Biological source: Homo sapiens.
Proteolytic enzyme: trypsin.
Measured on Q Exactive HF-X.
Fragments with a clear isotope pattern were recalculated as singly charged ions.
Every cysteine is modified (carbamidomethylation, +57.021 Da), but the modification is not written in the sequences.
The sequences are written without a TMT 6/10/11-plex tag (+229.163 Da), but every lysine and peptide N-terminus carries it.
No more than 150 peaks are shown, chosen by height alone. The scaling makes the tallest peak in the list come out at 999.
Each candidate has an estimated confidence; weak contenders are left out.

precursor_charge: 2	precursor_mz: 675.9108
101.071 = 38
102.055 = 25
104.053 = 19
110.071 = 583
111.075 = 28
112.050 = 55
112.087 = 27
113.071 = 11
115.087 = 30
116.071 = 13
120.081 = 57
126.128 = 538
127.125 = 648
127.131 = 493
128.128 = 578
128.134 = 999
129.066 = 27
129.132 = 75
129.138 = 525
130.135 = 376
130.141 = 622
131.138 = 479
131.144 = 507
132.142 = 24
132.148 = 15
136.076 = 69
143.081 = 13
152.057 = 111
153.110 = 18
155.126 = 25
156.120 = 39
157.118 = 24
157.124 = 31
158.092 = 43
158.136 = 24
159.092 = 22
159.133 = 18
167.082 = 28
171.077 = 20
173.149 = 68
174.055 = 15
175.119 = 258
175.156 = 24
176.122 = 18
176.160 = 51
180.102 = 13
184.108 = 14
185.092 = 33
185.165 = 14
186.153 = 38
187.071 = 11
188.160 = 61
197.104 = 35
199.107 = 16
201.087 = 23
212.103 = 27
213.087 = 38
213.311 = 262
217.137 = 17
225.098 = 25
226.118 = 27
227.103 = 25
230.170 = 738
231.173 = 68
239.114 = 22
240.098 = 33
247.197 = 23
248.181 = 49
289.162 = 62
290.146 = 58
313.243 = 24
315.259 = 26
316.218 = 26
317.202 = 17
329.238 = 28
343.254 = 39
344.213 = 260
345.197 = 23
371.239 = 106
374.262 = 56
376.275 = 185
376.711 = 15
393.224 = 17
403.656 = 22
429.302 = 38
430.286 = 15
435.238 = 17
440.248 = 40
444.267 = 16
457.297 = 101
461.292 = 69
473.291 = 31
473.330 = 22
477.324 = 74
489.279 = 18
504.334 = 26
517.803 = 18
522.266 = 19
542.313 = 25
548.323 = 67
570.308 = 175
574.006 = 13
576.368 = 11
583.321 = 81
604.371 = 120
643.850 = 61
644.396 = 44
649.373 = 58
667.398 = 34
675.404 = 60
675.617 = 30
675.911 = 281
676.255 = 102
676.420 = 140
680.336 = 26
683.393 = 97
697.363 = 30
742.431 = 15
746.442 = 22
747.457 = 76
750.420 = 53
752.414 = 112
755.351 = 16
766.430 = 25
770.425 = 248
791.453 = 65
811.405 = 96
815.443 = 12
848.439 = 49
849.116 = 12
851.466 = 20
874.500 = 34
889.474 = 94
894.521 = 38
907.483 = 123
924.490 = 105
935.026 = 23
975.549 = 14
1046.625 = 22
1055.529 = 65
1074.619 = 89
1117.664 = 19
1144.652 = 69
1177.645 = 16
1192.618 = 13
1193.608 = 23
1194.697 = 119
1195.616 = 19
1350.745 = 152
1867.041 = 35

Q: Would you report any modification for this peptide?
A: No, none to report.

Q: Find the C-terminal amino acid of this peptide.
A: Lysine, K.

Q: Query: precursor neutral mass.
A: 1349.807 Da = 2 × (m/z − 1.00728).

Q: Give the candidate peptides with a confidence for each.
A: NLFAAQTK (95%)

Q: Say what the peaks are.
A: 101.071 is imm(Q); 120.081 is imm(F); 126.128 is reporter; 127.125 is reporter; 127.131 is reporter; 128.128 is reporter; 128.134 is reporter; 129.132 is reporter; 129.138 is reporter; 130.135 is reporter; 130.141 is reporter; 131.138 is reporter; 131.144 is reporter; 132.142 is reporter isotope; 132.148 is reporter isotope; 230.170 is tag ion; 231.173 is tag ion isotope; 316.218 is a1; 344.213 is b1; 376.275 is y1; 429.302 is a2; 457.297 is b2; 477.324 is y2; 576.368 is a3; 604.371 is b3; 667.398 is precursor-NH3 2+; 675.911 is precursor 2+; 746.442 is b5; 747.457 is y5; 874.500 is b6; 894.521 is y6; 975.549 is b7

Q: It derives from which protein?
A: Rab11 family-interacting protein 4 (RAB11FIP4, Q86YS3), residues 577 to 584.

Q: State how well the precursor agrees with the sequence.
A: Calculated m/z 675.9109 implies an error of -0.2 ppm.